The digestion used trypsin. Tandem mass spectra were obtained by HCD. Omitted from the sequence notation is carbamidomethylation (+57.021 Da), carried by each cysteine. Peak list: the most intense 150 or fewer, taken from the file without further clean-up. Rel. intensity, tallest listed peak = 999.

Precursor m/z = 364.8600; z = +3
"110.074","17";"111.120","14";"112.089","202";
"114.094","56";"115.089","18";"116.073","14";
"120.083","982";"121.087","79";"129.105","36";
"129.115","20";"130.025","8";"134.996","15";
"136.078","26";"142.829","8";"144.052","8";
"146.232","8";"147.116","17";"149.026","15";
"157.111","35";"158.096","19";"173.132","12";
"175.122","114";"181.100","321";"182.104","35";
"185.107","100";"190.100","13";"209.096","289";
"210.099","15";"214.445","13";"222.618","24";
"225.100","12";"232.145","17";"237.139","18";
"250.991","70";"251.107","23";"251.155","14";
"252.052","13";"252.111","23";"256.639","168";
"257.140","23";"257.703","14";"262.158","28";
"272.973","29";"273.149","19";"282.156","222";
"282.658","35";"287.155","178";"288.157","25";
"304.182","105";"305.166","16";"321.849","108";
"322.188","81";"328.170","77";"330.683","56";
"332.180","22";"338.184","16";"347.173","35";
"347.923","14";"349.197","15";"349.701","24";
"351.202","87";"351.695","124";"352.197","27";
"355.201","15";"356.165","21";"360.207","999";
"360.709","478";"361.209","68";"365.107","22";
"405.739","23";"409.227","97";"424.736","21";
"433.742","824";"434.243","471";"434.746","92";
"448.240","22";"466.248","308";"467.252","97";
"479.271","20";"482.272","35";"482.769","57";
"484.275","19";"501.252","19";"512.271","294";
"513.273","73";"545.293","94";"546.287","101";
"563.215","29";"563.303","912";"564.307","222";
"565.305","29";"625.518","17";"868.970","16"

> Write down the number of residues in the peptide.
It has 9 residues.

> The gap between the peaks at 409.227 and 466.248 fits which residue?
The step is 57.021; glycine (G) has residue mass 57.021 and matches it.

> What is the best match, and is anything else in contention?
EPFRPGSFR [almost certain, 99%]

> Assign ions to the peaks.
112.089 is Imm-R-NH3; 120.083 is Imm-F; 121.087 is Imm-F isotope; 129.115 is Imm-R; 157.111 is y1-H2O; 158.096 is y1-NH3; 175.122 is y1; 209.096 is b2-H2O; 210.099 is b2-H2O isotope; 256.639 is b4-H2O++; 257.140 is b4-H2O++ isotope; 273.149 is y5-H2O++; 282.156 is y5++; 282.658 is y5++ isotope; 304.182 is y2-H2O; 305.166 is y2-NH3; 321.849 is y8+++; 351.202 is y6-H2O++; 351.695 is y6-NH3++; 352.197 is y6-NH3++ isotope; 356.165 is b3-H2O; 360.207 is y6++; 360.709 is y6++ isotope; 361.209 is y6++ 2nd isotope; 409.227 is y3; 424.736 is y7-H2O++; 433.742 is y7++; 434.243 is y7++ isotope; 434.746 is y7++ 2nd isotope; 448.240 is y4-H2O; 466.248 is y4; 467.252 is y4 isotope; 482.272 is y8++; 512.271 is b4-H2O; 513.273 is b4-H2O isotope; 545.293 is y5-H2O; 563.303 is y5; 564.307 is y5 isotope; 565.305 is y5 2nd isotope